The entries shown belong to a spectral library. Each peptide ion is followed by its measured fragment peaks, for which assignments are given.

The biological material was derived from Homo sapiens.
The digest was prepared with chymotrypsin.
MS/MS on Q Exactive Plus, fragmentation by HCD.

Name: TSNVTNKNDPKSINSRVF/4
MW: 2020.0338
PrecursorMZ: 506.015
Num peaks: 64
110.071 15
116.071 12
120.081 41 immonium F
129.102 50
143.081 9
145.061 7
161.092 31 a2+
166.086 46 y1+
171.076 4 b2-H2O+
173.128 6
177.102 11
184.071 4 SN-H2O internal
186.123 18 NV-CO internal
189.087 18 b2+
202.082 16 SN internal
214.118 7 NV internal
223.107 29
225.097 6
226.118 4
226.154 21 PK internal
303.129 4 b3+
313.186 4 PKS internal
313.637 4
342.148 5
349.149 6
358.173 7 KND internal
376.658 11
386.167 5
472.213 7 NKND internal
475.773 13 y8++
496.716 5
508.286 8 y4+
515.296 6 y9-H2O++
515.791 7 y9-NH3++
524.300 100 y9++
540.950 4
543.229 5
556.233 4
573.261 20
611.659 5 y16+++
622.331 20 y5+
638.835 6 y11++
640.666 6 y17+++
641.003 9 y17+++ 13C
644.271 5
672.331 7
683.289 4
701.293 6
702.881 5 y12++
735.412 12 y6+
759.901 7 y13++
769.342 4
770.325 8
786.373 12
788.328 10
801.907 5 y14-NH3++
810.427 17 y14++
822.444 60 y7+
827.343 6
845.351 11
856.370 4
873.402 15
950.543 6 y8+
1047.591 10 y9+
P(correct): 99%

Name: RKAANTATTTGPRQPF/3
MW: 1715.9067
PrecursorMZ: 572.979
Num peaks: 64
110.072 28
129.102 100
136.076 59
155.082 15 GP internal
156.077 30
169.097 16
173.093 12 TA internal
182.081 29
203.102 19 TT internal
240.132 14
263.138 55 y2+
278.113 14
312.684 12 b6-H2O++
313.178 16 b6-NH3++
326.183 13
334.202 11
334.696 29
335.193 13
343.210 20
345.148 12
348.200 26 b7-H2O++
348.695 17 b7-NH3++
351.193 11 y6++
357.204 13 b7++
363.204 12
383.701 35
393.727 12
398.725 24 b8-H2O++
401.206 15
405.230 14
439.238 12 GPRQ internal
440.242 18
449.245 15 b9-H2O++
451.254 13
468.736 26
487.238 22
491.266 13
499.771 16 b10-H2O++
541.315 18 b5+
549.274 14
560.968 21
564.806 16
566.801 52
566.968 17 precursor-H2O+++
605.851 13
636.780 26
644.350 50 y5+
663.854 13 b13++
664.361 14 b13++ 13C
688.357 16
696.383 14 b7-NH3+
701.373 95 y6+
702.368 38
713.403 14 b7+
714.400 28
724.402 12
727.887 41 b14++
802.419 72 y7+
853.921 12
876.401 18
903.468 51 y8+
968.498 16
1004.527 51 y9+
1075.528 14
P(correct): 90%